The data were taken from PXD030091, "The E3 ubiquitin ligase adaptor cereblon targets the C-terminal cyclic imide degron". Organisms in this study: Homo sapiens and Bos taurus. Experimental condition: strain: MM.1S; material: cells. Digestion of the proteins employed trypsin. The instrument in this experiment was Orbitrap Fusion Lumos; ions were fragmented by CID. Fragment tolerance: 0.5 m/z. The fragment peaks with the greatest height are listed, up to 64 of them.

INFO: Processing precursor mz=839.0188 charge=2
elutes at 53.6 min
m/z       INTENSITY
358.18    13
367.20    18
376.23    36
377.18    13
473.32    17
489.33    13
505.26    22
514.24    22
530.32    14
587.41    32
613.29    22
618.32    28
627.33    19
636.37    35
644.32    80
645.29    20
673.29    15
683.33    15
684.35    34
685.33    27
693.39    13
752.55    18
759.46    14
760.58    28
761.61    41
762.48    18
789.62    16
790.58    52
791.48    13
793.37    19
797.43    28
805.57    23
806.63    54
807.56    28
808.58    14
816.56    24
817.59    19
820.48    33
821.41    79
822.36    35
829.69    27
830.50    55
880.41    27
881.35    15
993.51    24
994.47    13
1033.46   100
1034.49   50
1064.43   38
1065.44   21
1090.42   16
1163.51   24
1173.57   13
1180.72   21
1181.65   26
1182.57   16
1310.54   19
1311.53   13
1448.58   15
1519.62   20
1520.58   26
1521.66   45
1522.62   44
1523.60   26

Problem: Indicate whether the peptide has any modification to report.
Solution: Yes, namely a TMT 6/10/11-plex tag on the N-terminus, a TMT 6/10/11-plex tag on K1 and a TMT 6/10/11-plex tag on K9.

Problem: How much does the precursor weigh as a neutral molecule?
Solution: Neutral mass = 2 × (m/z − 1.00728) = 1676.023 Da.

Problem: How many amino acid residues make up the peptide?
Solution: Residue count: 9.

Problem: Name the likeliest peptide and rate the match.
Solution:
#1 (+229.16)-K(+229.16)AFLDNGPK(+229.16): near certain

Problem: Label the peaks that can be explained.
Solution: 376.23 is y1; 473.32 is y2; 530.32 is y3; 644.32 is y4; 759.46 is y5; 1090.42 is y8; 587.41 is b1; 805.57 is b3; 1033.46 is b5; 358.18 is y1-H2O; 627.33 is y4-NH3; 377.18 is y1 isotope; 645.29 is y4 isotope; 1034.49 is b5 isotope

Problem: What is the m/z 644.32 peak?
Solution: m/z 644.32 is due to y4, that is, the last 4 residues (NGPK), charge 1+.

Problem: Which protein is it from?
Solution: Eukaryotic translation initiation factor 4 gamma 2 (EIF4G2, P78344, Homo sapiens), residues 313 to 321 (shared; other genes: 1).